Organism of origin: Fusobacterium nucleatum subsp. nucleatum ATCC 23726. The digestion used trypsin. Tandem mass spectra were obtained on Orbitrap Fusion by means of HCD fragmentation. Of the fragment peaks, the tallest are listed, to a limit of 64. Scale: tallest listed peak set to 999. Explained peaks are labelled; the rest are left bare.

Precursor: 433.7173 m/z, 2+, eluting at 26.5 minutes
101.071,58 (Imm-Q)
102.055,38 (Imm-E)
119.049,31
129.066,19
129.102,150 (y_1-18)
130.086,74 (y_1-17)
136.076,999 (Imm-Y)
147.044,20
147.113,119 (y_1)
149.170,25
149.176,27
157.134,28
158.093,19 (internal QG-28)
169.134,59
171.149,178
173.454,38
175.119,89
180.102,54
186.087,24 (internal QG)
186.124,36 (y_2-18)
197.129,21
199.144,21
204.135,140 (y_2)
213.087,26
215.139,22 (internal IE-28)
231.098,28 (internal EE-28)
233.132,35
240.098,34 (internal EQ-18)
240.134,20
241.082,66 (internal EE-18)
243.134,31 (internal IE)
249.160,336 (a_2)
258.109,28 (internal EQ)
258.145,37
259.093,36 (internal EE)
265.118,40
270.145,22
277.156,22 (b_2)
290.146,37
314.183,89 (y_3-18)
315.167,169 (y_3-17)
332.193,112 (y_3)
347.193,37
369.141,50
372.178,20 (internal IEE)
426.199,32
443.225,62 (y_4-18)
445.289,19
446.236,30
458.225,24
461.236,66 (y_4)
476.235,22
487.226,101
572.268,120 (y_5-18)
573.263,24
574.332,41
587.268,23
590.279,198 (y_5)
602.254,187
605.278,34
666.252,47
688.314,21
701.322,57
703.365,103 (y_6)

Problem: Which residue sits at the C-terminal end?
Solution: Lysine (K).

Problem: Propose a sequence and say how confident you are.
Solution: YIEEQGK, 99%